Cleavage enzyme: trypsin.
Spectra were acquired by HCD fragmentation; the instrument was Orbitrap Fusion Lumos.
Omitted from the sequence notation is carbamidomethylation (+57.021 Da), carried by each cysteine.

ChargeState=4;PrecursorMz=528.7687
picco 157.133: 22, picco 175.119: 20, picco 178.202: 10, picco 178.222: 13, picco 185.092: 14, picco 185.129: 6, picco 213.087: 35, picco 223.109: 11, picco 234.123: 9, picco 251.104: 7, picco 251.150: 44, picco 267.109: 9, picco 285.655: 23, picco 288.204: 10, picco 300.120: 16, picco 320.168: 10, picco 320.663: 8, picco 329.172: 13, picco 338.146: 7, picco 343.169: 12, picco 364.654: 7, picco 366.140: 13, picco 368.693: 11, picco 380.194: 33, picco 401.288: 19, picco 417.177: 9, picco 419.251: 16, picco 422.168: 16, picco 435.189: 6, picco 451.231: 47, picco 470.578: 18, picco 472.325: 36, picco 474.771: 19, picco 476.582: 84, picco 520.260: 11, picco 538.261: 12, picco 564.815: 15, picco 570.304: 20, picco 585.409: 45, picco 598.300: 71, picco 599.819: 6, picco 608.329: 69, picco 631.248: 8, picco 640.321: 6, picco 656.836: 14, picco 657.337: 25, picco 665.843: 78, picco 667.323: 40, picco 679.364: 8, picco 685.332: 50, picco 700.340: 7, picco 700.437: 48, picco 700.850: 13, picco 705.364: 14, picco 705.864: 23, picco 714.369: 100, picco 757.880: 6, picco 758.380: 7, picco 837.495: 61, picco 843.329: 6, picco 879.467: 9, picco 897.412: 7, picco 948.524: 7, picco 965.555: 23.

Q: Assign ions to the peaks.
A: 175.119: y1, 288.204: y2, 401.288: y3, 472.325: y4, 585.409: y5, 700.437: y6, 837.495: y7, 419.251: y7++, 965.555: y8, 564.815: y9++, 608.329: y10++, 665.843: y11++, 714.369: y12++, 476.582: y12+++, 757.880: y13++, 251.150: b2, 380.194: b3, 451.231: b4, 598.300: b5, 685.332: b6, 343.169: b6++, 897.412: b8, 948.524: y8-NH3, 474.771: y8-NH3++, 599.819: y10-NH3++, 656.836: y11-H2O++, 705.364: y12-H2O++, 667.323: b6-H2O, 570.304: a5, 657.337: a6, 157.133: int. LA-CO, 185.092: int. SP, 185.129: int. LA, 213.087: int. PD, 223.109: int. SY-CO, 251.104: int. SY, 267.109: int. HE, 300.120: int. SPD, 338.146: int. HEA, 435.189: int. EAFS, 705.864: y12-H2O++ M+1, 758.380: y13++ M+1

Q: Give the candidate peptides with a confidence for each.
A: LHEAFSPDSYQHDLALLR [0.99]

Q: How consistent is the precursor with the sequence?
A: Calculated m/z 528.7682 implies an error of +1.0 ppm.

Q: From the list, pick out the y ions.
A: y1, y2, y3, y4, y5, y6, y7, y8, y9, y10, y11, y12 and y13.

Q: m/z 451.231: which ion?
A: The ion at m/z 451.231 is b4, corresponding to the first 4 residues (LHEA), charge 1+.